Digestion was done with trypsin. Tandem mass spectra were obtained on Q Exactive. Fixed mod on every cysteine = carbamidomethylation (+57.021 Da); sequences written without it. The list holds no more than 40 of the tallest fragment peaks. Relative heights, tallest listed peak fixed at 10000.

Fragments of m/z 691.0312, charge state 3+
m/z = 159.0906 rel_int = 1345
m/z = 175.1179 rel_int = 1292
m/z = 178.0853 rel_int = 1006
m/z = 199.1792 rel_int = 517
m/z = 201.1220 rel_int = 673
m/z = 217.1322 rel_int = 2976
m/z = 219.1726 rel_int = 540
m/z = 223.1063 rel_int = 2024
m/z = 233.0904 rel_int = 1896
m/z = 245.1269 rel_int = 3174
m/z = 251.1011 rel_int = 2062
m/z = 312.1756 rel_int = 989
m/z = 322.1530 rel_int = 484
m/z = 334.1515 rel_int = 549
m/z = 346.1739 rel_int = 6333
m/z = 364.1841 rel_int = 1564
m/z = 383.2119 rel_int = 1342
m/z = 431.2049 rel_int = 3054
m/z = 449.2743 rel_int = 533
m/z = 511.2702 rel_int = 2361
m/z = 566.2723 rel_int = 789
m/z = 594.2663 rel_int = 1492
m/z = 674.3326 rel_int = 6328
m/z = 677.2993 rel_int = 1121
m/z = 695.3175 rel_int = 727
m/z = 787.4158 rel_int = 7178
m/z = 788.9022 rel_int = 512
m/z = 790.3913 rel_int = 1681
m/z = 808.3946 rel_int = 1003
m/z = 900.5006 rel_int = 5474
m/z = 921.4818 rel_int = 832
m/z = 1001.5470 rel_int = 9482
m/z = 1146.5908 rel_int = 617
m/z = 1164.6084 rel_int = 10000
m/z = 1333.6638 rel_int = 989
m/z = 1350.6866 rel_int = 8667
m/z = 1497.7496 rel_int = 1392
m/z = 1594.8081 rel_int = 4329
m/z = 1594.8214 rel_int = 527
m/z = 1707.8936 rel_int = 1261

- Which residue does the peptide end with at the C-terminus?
  That is arginine (R).

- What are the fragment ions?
  175.12 y1 +R | 312.18 y2 +H | 383.21 y3 +A | 511.27 y4 +Q | 674.33 y5 +Y | 787.42 y6 +L | 900.50 y7 +L | 1001.55 y8 +T | 1164.61 y9 +Y | 1350.69 y10 +W | 1497.75 y11 +F | 1594.81 y12 +P | 1707.89 y13 +L | 251.10 b2 +YS | 364.18 b3 +L | 1146.59 y9-H2O | 1333.66 y10-NH3 | 788.90 y12-H2O²⁺ | 233.09 b2-H2O | 346.17 b3-H2O | 223.11 a2 | 201.12 internal-SL | 217.13 internal-PF-CO | 245.13 internal-PF | 334.15 internal-FW | 431.20 internal-PFW | 594.27 internal-PFWY | 695.32 internal-PFWYT | 808.39 internal-PFWYTL | 159.09 imm. W

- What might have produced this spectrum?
  YSLLPFWYTLLYQAHR (confidence 0.99)

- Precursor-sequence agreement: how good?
  The calculated m/z comes out at 691.0315, for an error of -0.5 ppm.

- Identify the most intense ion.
  The peak at m/z 1164.6084 belongs to y9, i.e. the last 9 residues (YTLLYQAHR), charge 1+.